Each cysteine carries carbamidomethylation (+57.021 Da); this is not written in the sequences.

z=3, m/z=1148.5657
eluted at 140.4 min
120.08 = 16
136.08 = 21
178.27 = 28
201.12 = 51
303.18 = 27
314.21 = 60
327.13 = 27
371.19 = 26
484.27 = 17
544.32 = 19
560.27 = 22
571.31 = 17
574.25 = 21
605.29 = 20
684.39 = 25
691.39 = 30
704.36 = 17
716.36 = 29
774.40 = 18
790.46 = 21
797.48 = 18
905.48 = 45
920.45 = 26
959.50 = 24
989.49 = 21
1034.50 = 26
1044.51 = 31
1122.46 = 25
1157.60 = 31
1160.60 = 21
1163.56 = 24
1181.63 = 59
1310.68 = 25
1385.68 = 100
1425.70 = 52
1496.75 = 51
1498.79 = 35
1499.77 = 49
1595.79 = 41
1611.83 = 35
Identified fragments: {"120.08": "immonium F", "136.08": "immonium Y", "303.18": "y3", "327.13": "internal-PND", "544.32": "y5", "605.29": "b5", "691.39": "y6", "704.36": "b6", "790.46": "y7", "905.48": "y8", "920.45": "b8", "1181.63": "y10", "1310.68": "y11", "1425.70": "y12", "1496.75": "y13", "1595.79": "y14"}
Possible identities:
1) YDLNVVSEIVNPNDFEVADEYLDVFQIGAR | highly likely
Calculated monoisotopic mass: 3442.6569 Da
Matched intensity: 40%
Bond coverage: 13 of 29
Order not shown by the fragments: Y1-V5, S7-E8, I9-E16, Y21-L22, Q26-I27, G28-R30

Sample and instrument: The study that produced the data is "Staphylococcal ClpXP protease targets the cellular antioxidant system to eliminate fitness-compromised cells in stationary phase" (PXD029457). The sample was prepared from Staphylococcus aureus. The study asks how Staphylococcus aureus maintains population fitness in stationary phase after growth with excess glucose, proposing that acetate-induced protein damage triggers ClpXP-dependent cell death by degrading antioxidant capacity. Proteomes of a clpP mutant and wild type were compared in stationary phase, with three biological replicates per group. The enzyme used for digestion was trypsin. Instrument | Orbitrap Fusion Lumos.